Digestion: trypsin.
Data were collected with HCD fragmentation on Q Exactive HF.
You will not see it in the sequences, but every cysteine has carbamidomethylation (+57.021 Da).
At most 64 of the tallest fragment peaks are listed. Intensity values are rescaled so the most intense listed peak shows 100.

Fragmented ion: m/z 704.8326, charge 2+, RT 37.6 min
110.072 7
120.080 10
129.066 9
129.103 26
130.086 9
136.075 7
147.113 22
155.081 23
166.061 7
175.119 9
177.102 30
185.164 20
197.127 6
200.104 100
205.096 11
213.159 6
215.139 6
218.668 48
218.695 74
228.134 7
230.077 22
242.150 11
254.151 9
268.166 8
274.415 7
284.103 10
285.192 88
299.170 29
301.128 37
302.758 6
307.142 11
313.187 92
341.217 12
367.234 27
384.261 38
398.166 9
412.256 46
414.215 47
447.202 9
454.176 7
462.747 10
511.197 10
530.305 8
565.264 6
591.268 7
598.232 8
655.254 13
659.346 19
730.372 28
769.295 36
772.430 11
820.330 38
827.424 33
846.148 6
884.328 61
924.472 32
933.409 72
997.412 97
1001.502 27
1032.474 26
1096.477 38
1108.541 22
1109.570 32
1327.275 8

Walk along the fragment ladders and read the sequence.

The precursor ion (m/z 704.8326, charge 2+) has a neutral mass of 1407.651 Da.

Stepping through the y ions from the C-terminus, beginning from water plus a proton (19.018):
y1 147.113: +128.095 = K
y2 307.142: +160.029 = C(+57.02)
y3 454.176: +147.034 = M(+15.99)
y4 511.197: +57.021 = G
y5 598.232: +87.035 = S
y6 655.254: +57.022 = G
y7 769.295: +114.041 = N
y8 884.328: +115.033 = D
y9 997.412: +113.084 = L/I
y10 1096.477: +99.065 = V
The whole peptide (MH+) lies 312.18 above the last y ion, matching a gap that this step does not resolve

b ladder, starting at 1.007 for a proton, read from the N-terminus:
b? 129.066: +128.059 = a gap that could be Q, or A + G
b? 200.104: +71.038 = A
b? 313.187: +113.083 = L/I
b? 412.256: +99.069 = V

That gives <gap 128.059>ALVLDNGSGM(ox)CK; these steps do not settle the rest. Read L as L or I.

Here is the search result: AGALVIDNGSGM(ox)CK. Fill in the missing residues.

128.059 Da is AG, whose residues add up to 128.059.
Peptide mass: 1407.649 Da (calculated).

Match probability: 99%
Peak annotations:
147.113,y1 +K
307.142,y2 +C
454.176,y3 +M(ox)
511.197,y4 +G
598.232,y5 +S
655.254,y6 +G
769.295,y7 +N
884.328,y8 +D
997.412,y9 +I
1096.477,y10 +V
129.066,b2 +AG
200.104,b3 +A
313.187,b4 +L
412.256,b5 +V
129.103,y1-H2O
130.086,y1-NH3
447.202,y4-CH4SO
820.330,y8-CH4SO
933.409,y9-CH4SO
1032.474,y10-CH4SO
285.192,a4
384.261,a5
242.150,internal-GAL
341.217,internal-GALV